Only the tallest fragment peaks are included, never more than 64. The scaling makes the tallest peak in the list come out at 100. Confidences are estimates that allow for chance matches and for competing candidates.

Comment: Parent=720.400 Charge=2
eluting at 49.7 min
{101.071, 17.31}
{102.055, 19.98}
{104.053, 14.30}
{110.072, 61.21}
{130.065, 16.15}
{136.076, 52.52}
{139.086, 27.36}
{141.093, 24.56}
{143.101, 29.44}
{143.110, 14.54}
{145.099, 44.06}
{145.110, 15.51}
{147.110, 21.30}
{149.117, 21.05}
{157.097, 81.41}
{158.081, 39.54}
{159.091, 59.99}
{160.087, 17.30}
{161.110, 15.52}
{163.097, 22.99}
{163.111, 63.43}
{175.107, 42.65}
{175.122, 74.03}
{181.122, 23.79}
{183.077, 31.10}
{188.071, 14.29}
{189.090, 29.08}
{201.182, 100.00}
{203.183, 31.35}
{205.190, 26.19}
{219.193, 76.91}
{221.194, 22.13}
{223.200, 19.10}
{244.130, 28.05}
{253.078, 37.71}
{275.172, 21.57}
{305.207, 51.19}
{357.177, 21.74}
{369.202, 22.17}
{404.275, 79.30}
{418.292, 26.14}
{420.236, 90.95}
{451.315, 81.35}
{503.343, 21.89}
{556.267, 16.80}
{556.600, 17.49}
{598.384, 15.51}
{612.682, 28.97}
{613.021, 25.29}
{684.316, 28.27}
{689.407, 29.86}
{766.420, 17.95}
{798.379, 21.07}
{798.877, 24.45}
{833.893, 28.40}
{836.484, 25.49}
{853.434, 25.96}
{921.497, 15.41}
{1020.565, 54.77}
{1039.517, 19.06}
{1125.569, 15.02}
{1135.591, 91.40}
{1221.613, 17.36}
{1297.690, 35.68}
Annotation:
y1	175.122
y7	921.497
y8	1020.565
b1	420.236
b5	853.434
b6	1039.517
b7-NH3	1135.591
Imm-Y	136.076
Imm-W	159.091
Sequence: [iTRAQ8plex]-DVNYGWLLR - very high
Modified residues: an iTRAQ 8-plex tag on the N-terminus
Molecular formula: C60[13C]7H102N17[15N]O17
Calculated monoisotopic mass: 1438.7876 Da
Protein match: Cytochrome b (CYTB, A6YIK4)
Precursor neutral mass: 1438.785 Da
Residues whose order the peaks leave open: N3-G5

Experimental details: Sample: Penaeus vannamei. The sample: material: hepatopancreas; treatment: white spot syndrome virus infection; time: 12 h post infection. The proteins underwent trypsin digestion. Instrument used: Q Exactive HF.